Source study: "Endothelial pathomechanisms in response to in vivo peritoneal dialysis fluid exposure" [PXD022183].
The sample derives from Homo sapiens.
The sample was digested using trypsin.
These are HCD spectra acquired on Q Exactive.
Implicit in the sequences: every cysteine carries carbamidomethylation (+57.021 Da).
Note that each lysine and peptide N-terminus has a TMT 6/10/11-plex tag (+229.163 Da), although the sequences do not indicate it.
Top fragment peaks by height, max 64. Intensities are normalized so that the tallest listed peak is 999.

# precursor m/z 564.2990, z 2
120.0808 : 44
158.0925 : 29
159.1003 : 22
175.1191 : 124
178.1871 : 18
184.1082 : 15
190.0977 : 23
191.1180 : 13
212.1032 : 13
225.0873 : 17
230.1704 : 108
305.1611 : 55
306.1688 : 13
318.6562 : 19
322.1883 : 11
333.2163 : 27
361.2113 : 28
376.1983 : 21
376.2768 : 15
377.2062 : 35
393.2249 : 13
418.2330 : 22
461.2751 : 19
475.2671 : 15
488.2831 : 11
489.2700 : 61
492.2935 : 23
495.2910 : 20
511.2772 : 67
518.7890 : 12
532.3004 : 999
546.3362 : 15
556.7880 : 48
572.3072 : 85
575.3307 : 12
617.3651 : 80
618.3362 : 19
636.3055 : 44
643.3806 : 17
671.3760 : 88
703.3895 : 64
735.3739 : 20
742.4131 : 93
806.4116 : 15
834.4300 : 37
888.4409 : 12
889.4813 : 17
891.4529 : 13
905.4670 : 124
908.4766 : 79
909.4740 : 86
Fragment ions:
- y1 +R, 175.1191
- y2 +F, 322.1883
- y3 +A, 393.2249
- y4 +V, 492.2935
- b1 +M, 361.2113
- b2 +G, 418.2330
- b3 +A, 489.2700
- b4 +M[Oxidation], 636.3055
- b5 +V, 735.3739
- b6 +A, 806.4116
- y1-NH3, 158.0925
- y2-NH3, 305.1611
- y3-NH3, 376.1983
- y4-NH3, 475.2671
- y5-CH4SO, 575.3307
- y7-CH4SO, 703.3895
- b4-CH4SO, 572.3072
- b5-CH4SO, 671.3760
- b6-CH4SO, 742.4131
- b7-CH4SO, 889.4813
- a1, 333.2163
- a3, 461.2751
- precursor-CH4SO 2+, 532.3004
- imm(F), 120.0808
- cleaved tag, 230.1704
Sequences that fit:
- MGAM[Oxidation]VAFR: firm, 99%
Modifications: oxidation on M4
Elemental formula: C46[13C]4H83N12[15N]O12S2
Theoretical neutral mass: 1126.5830 Da
Precursor error: +0.4 ppm
Bonds covered: 7 of 7
Source protein: Acetyl-CoA carboxylase 2 (ACACB, O00763)
Location: 1366-1373
Protein's organism: Homo sapiens
Order not shown by the fragments: none